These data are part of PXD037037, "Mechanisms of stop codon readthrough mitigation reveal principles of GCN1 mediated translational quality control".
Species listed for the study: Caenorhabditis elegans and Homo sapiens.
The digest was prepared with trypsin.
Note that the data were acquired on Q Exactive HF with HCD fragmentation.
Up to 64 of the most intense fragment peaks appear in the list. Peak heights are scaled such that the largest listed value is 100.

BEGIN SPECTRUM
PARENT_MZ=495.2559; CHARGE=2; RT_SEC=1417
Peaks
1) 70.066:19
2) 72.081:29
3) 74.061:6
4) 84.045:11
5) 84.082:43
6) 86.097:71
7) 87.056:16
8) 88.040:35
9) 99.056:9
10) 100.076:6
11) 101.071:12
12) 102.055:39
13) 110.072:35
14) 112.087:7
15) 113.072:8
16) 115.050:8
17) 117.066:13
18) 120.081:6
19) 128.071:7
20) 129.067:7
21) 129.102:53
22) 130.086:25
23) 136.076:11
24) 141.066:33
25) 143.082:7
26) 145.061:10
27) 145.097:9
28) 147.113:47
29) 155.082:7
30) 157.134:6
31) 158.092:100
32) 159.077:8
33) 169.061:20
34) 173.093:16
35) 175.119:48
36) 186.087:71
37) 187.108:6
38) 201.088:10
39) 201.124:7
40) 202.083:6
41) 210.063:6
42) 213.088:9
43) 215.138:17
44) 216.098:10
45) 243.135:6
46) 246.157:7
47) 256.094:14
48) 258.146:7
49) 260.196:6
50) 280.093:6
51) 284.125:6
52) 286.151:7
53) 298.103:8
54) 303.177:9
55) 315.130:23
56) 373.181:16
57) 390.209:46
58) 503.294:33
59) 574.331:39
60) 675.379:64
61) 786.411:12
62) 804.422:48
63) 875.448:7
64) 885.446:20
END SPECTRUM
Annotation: 158.092 is a2, 86.097 is imm. L/I, 186.087 is b2, 675.379 is y6, 804.422 is y7, 175.119 is y1, 390.209 is y3, 574.331 is y5, 102.055 is imm. E, 503.294 is y4, 315.130 is b3, 169.061 is b2-NH3, 173.093 is TA internal, 87.056 is a1, 373.181 is y3-NH3, 786.411 is y7-H2O, 101.071 is imm. Q, 84.045 is imm. E-H2O, 201.088 is AE internal, 216.098 is SQ internal, 145.097 is TA-CO internal, 303.177 is y2, 298.103 is b3-NH3, 201.124 is IS internal, 286.151 is y2-NH3, 112.087 is imm. R-NH3, 155.082 is TA-H2O internal, 74.061 is imm. T
What it could be:
1. NAETAISQR 99%
Monoisotopic mass: 988.4938 Da
Precursor error: +3.5 ppm
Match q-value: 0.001
Protein: Probable calcium-binding mitochondrial carrier K02F3.2 (K02F3.2, Q21153)
Organism: Caenorhabditis elegans
Neutral mass: 988.497 Da
Specificity: one end was not made by the enzyme
Residues the ladder does not order: N1-A2